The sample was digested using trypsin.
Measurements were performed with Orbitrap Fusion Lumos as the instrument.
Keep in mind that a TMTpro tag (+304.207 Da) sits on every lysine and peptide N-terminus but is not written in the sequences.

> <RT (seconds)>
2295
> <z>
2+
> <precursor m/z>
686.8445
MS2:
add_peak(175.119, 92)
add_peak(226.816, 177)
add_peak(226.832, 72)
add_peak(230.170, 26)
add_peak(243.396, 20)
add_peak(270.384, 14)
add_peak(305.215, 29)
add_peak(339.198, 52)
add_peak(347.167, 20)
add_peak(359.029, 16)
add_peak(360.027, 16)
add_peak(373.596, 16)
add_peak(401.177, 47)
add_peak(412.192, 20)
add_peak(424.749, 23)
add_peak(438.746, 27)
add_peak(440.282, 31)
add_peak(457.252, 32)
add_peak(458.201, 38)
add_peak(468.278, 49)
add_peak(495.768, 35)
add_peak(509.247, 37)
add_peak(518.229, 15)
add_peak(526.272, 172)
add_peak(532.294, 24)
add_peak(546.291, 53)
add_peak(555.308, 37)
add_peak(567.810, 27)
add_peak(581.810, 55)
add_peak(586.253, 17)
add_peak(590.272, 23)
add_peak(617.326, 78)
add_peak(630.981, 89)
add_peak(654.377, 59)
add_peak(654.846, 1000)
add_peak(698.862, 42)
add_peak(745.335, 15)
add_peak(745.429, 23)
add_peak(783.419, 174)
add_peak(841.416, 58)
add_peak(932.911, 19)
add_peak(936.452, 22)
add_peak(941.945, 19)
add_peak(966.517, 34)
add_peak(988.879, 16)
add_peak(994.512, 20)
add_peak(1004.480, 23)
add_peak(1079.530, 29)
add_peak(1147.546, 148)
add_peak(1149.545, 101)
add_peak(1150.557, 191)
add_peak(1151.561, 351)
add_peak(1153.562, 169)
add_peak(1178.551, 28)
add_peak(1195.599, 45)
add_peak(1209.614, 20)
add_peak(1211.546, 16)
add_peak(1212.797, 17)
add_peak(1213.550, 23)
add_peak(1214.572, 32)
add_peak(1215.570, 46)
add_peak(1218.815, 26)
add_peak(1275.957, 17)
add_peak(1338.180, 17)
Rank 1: YSVEPNGM(ox)R
Est. probability: 90%
Error: -2.4 ppm | Share of listed intensity explained: 43% | Bond coverage: 6 of 8 | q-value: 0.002 | Order not shown by the fragments: P5-N6, G7-M8
Interpreted peaks:
y1: 175.119
cleaved tag: 305.215
y7-NH3++: 401.177
a1: 440.282
b1: 468.278
y5-CH4SO: 526.272
b2: 555.308
y5: 590.272
b3: 654.377
precursor-CH4SO++: 654.846
b4: 783.419
y8-CH4SO: 841.416
a6: 966.517
b6: 994.512